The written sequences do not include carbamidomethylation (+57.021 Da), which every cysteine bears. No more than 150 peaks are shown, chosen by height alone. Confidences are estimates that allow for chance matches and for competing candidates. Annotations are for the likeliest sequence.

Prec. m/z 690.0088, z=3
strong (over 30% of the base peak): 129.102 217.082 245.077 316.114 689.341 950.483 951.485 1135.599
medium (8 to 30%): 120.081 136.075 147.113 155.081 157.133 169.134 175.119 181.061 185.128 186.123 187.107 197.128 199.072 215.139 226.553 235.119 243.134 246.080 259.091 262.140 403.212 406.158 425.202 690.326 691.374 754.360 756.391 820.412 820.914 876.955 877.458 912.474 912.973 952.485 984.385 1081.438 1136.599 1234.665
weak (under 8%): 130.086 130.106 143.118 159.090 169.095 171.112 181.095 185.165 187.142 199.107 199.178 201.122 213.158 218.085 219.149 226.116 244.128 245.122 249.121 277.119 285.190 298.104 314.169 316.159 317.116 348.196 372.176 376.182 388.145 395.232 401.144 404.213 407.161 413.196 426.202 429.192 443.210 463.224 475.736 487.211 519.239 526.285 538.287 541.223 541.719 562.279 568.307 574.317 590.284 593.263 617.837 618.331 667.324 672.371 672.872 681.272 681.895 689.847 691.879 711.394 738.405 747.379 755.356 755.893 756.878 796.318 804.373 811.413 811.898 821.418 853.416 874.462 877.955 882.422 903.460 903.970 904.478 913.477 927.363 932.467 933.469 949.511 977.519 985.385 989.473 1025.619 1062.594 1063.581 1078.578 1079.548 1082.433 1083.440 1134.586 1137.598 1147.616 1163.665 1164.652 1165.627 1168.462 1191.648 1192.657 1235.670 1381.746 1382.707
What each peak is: 120.081 (imm(F)), 129.102 (y1-H2O), 130.086 (y1-NH3), 130.106 (y1-H2O iso1), 136.075 (imm(Y)), 147.113 (y1), 157.133 (internal AL-CO), 169.095 (internal VS-H2O), 169.134 (internal PV-CO), 185.128 (internal AL), 186.123 (internal GK), 187.107 (internal VS), 197.128 (internal PV), 215.139 (internal LE-CO), 217.082 (a2), 218.085 (a2 iso1), 243.134 (internal LE), 244.128 (y2-H2O), 245.077 (b2), 246.080 (b2 iso1), 249.121 (internal EF-CO), 259.091 (internal EE), 262.140 (y2), 277.119 (internal EF), 285.190 (internal VGK), 298.104 (b3-H2O), 314.169 (internal EAL), 316.114 (b3), 317.116 (b3 iso1), 372.176 (internal LEE), 406.158 (internal EEF), 407.161 (internal EEF iso1), 425.202 (y3), 426.202 (y3 iso1), 443.210 (internal EALE), 526.285 (internal PVSEI), 538.287 (y4), 568.307 (y10²⁺), 617.837 (y11²⁺), 667.324 (y5), 747.379 (y13-NH3²⁺), 754.360 (y6), 755.893 (y13²⁺), 756.391 (y13²⁺ iso1), 811.413 (y14-H2O²⁺), 811.898 (y14-NH3²⁺), 820.412 (y14²⁺), 820.914 (y14²⁺ iso1), 821.418 (y14²⁺ iso2), 876.955 (y15²⁺), 877.458 (y15²⁺ iso1), 877.955 (y15²⁺ iso2), 912.474 (y16²⁺), 912.973 (y16²⁺ iso1), 913.477 (y16²⁺ iso2), 932.467 (y8-H2O), 933.469 (y8-H2O iso1), 950.483 (y8), 951.485 (y8 iso1), 952.485 (y8 iso2), 1078.578 (y9), 1135.599 (y10), 1136.599 (y10 iso1), 1137.598 (y10 iso2), 1234.665 (y11), 1235.670 (y11 iso1), 1381.746 (y12)
First choice: DEALEEFVGKPVSEIYDK
Probability: 0.99
PTMs: none; Monoisotopic mass: 2067.0048 Da; Precursor error: -0.1 ppm; Observed mass: 2067.005 Da; Order not shown by the fragments: D1-E2, P11-V12

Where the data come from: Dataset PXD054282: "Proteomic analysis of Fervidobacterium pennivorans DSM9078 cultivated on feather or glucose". Sample origin: Fervidobacterium pennivorans DSM 9078. Sample details: strain: DSM 9078; genome: CP003260. Cleaved with trypsin. Recorded on Orbitrap Exploris 480.